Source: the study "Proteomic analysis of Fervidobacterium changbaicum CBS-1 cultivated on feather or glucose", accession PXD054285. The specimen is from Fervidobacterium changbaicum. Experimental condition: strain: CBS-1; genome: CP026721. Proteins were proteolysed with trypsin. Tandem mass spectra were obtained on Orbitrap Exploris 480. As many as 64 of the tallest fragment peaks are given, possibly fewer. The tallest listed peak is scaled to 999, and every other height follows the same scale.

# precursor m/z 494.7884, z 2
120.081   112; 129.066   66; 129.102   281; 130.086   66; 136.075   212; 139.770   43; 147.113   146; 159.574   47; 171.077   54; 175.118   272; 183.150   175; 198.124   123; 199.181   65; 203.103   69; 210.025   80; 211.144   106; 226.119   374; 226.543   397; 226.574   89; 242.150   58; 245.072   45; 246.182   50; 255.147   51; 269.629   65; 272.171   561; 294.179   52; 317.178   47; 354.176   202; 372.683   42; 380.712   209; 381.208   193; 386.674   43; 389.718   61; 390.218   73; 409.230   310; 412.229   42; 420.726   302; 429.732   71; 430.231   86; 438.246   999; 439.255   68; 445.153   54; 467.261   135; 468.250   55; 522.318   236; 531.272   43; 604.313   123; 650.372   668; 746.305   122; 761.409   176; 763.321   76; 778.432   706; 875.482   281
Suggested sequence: LPQQIHPR (near certain)
Modifications: none
Formula: C44H73N15O11
Theoretical neutral mass: 987.5614 Da
Error: +0.9 ppm
Matched intensity: 64%
Bond coverage: 7 of 7
Species: Fervidobacterium changbaicum
Matched peaks:
120.081   112 <?>; 129.066   66 <?>; 129.102   281 <?>; 130.086   66 <?>; 136.075   212 <?>; 139.770   43 <?>; 147.113   146 <?>; 159.574   47 <?>; 171.077   54 <?>; 175.118   272 <y1>; 183.150   175 <a2>; 198.124   123 <int. PQ-CO>; 199.181   65 <?>; 203.103   69 <?>; 210.025   80 <?>; 211.144   106 <b2>; 226.119   374 <int. PQ>; 226.543   397 <?>; 226.574   89 <?>; 242.150   58 <int. QI>; 245.072   45 <?>; 246.182   50 <?>; 255.147   51 <y2-NH3>; 269.629   65 <?>; 272.171   561 <y2>; 294.179   52 <?>; 317.178   47 <y5-NH3 2+>; 354.176   202 <int. PQQ>; 372.683   42 <?>; 380.712   209 <?>; 381.208   193 <y6-NH3 2+>; 386.674   43 <?>; 389.718   61 <y6 2+>; 390.218   73 <?>; 409.230   310 <y3>; 412.229   42 <?>; 420.726   302 <?>; 429.732   71 <y7-NH3 2+>; 430.231   86 <?>; 438.246   999 <y7 2+>; 439.255   68 <?>; 445.153   54 <?>; 467.261   135 <b4>; 468.250   55 <?>; 522.318   236 <y4>; 531.272   43 <?>; 604.313   123 <?>; 650.372   668 <y5>; 746.305   122 <?>; 761.409   176 <y6-NH3>; 763.321   76 <?>; 778.432   706 <y6>; 875.482   281 <y7>